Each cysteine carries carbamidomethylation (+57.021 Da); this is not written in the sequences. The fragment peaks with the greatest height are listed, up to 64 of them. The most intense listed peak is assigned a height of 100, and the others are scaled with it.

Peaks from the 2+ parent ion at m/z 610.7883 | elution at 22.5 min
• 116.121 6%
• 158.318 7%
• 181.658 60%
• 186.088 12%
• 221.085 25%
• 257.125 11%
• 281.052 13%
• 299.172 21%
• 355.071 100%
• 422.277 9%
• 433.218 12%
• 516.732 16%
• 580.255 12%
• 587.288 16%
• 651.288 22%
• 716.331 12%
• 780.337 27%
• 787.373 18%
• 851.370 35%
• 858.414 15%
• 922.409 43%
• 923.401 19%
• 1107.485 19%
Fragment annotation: 433.218 (y4), 580.255 (y5), 651.288 (y6), 780.337 (y7), 851.370 (y8), 922.409 (y9), 1107.485 (y11), 299.172 (b3), 587.288 (y6-CH4SO), 716.331 (y7-CH4SO), 787.373 (y8-CH4SO), 858.414 (y9-CH4SO), 516.732 (y10-H2O++), 257.125 (internal GQA)
Match: IGQAAEAM(ox)GNSR 0.99
Error: +0.4 ppm
Matched intensity: 53%
Bonds covered: 7 of 11
Source protein: MPT51/MPB51 antigen (mpt51, P9WQN7)
Position in protein: 243-254
Protein's organism: Mycobacterium tuberculosis
Neutral mass: 1219.562 Da
Peptide ends: one end was not made by the enzyme

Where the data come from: The sample originates from Mycobacterium tuberculosis H37Rv. Digestion: trypsin. The experiment used Orbitrap Eclipse as its mass spectrometer.